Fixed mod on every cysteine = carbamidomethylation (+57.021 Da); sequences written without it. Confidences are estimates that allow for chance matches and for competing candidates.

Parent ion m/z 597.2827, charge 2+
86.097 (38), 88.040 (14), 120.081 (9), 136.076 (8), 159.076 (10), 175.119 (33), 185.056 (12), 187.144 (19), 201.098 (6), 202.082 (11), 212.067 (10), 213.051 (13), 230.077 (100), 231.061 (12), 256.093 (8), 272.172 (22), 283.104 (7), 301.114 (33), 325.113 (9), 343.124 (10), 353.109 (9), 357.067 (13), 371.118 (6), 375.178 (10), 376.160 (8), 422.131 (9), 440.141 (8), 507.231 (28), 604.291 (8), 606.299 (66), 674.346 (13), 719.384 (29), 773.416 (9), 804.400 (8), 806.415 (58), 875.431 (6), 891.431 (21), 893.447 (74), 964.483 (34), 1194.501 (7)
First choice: DNASSIVNW(+31.99)R (highly likely, 90%)
Modifications: dioxidation on W9
Theoretical neutral mass: 1192.5473 Da
Precursor error: +3.0 ppm
Share of listed intensity explained: 73%
Backbone bonds with an ion: 7 of 9
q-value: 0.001
Protein match: Putative subtilase family protein (NCAV_0189, A0A2K5AP55)
Precursor neutral mass: 1192.551 Da
Residues the ladder does not order: D1-N2, N8-W9
Fragment annotation: 86.097 is imm(L/I), 88.040 is a1, 159.076 is int(AS), 175.119 is y1, 202.082 is a2, 212.067 is b2-H2O, 213.051 is b2-NH3, 230.077 is b2, 283.104 is b3-H2O, 301.114 is b3, 371.118 is b4-NH3, 375.178 is y2-H2O, 376.160 is y2-NH3, 507.231 is y3, 606.299 is y4, 719.384 is y5, 806.415 is y6, 875.431 is y7-H2O, 893.447 is y7, 964.483 is y8

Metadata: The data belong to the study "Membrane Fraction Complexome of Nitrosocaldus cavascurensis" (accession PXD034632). The sample was prepared from Candidatus Nitrosocaldus cavascurensis. Experimental condition: material: cell membrane fraction; medium: freshwater medium with 1 mM ammonium chloride and 1 mM pyruvate; setting: bioreactor batch culture at 68 °C, pH 7.0; extract: n-dodecyl-beta-D-maltoside solubilized membrane proteins, blue-native PAGE gel bands. Digest: trypsin. Acquired on Q Exactive HF. Processing: isotope clusters collapsed and converted to charge 1; other peaks left as measured.